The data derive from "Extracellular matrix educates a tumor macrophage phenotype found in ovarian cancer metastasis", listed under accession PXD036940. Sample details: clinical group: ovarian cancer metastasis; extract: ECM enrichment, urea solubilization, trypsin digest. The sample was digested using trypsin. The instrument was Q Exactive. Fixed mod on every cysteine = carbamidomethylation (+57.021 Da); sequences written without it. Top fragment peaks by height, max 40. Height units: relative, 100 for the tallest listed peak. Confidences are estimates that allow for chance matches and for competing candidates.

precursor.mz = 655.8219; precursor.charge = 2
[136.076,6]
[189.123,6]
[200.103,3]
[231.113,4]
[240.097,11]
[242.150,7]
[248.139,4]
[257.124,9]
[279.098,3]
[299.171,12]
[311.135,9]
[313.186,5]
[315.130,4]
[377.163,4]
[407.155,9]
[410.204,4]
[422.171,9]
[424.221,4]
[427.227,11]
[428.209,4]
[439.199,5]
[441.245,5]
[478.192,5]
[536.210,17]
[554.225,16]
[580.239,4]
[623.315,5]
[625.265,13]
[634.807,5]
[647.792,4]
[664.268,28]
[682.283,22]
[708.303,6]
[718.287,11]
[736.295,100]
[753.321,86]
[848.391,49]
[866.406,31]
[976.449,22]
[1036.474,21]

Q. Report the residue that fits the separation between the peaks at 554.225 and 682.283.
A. The difference is 128.058, which corresponds to glutamine (Q), residue mass 128.059.

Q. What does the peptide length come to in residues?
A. 11 amino acid residues.

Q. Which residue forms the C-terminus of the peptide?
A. That is valine (V).

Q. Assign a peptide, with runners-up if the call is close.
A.
#1 QFYDQALQQAV - 0.99

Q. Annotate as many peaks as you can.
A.
immonium Y 136.076
y2 189.123
internal QA 200.103
internal LQ 242.150
a2 248.139
internal QQ 257.124
internal YD 279.098
y3-H2O 299.171
internal QAL 313.186
internal DQA 315.130
internal YDQ 407.155
b3-NH3 422.171
y4-H2O 427.227
b3 439.199
internal QALQ 441.245
internal YDQA 478.192
b4-H2O 536.210
b4 554.225
b5-H2O 664.268
b5 682.283
b6-NH3 736.295
b6 753.321
b7-H2O 848.391
b7 866.406
b8-H2O 976.449

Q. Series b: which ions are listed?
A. b3, b4, b5, b6 and b7.

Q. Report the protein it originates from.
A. CD81 antigen (CD81, P60033), residues 125 to 135.

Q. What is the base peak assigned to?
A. m/z 736.295 is labelled b6-NH3, which refers to the first 6 residues (QFYDQA), charge 1+ after loss of ammonia.

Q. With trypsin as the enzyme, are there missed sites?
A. Missed sites: 0.